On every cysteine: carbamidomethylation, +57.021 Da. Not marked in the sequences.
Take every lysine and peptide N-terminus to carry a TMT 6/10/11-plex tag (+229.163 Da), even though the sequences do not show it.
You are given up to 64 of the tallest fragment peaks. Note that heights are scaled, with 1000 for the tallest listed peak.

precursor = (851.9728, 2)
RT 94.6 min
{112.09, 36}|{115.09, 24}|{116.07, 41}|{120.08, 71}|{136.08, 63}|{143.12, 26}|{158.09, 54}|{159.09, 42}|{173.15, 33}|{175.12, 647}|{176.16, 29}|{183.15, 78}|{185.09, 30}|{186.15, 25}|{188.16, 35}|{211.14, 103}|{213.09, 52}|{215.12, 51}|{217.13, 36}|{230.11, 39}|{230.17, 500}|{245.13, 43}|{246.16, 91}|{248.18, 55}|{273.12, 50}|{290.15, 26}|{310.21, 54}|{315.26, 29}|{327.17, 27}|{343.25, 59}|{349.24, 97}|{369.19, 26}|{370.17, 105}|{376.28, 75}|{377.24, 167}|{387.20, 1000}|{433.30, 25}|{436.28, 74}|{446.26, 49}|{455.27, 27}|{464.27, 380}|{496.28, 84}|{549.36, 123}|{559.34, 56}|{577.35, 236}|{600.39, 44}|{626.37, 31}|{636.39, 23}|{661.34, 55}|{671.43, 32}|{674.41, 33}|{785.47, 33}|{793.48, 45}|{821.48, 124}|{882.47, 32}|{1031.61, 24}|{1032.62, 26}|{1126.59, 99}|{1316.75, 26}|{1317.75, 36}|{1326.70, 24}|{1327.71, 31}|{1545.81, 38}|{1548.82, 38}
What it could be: {"FSLPFPLVADPDR": "almost certain"}
Modifications: only the fixed ones
Precursor error: +1.0 ppm
Cleavages seen: 9 of 12
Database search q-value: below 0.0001
From protein: thioredoxin-dependent peroxiredoxin (Synpcc7942_2180, Q31L59)
Protein's organism: Synechococcus elongatus
Neutral mass: 1701.931 Da
Order not shown by the fragments: P6-L7, V8-D10
Assigned peaks: y3+ at 387.20 | y1+ at 175.12 | intact tag at 230.17 | b2+ at 464.27 | b3+ at 577.35 | b1+ at 377.24 | b5+ at 821.48 | a3+ at 549.36 | y3-NH3+ at 370.17 | int. LP at 211.14 | y10+ at 1126.59 | a1+ at 349.24 | int. PLVAD at 496.28 | int. LP-CO at 183.15 | a2+ at 436.28 | immonium F at 120.08 | b3-H2O+ at 559.34 | int. PLV at 310.21 | y1-NH3+ at 158.09 | int. DP at 213.09 | y2-NH3+ at 273.12 | b2-H2O+ at 446.26 | a5+ at 793.48 | int. PF at 245.13 | int. PF-CO at 217.13 | b10+ 13C at 1317.75 | immonium R-NH3 at 112.09 | b4+ at 674.41 | y8+ at 882.47 | y12+ 13C at 1327.71 | int. DP-CO at 185.09 | int. LPFP at 455.27 | y3-H2O+ at 369.19 | b10+ at 1316.75 | b7+ 13C at 1032.62 | y2+ at 290.15 | y12+ at 1326.70 | b7+ at 1031.61

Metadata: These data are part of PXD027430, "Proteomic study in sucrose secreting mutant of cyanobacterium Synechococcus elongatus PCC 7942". Taxon: Synechococcus elongatus PCC 7942 = FACHB-805. The sample: strain: PCC 7942. Digested with trypsin. The spectra were recorded on Q Exactive HF.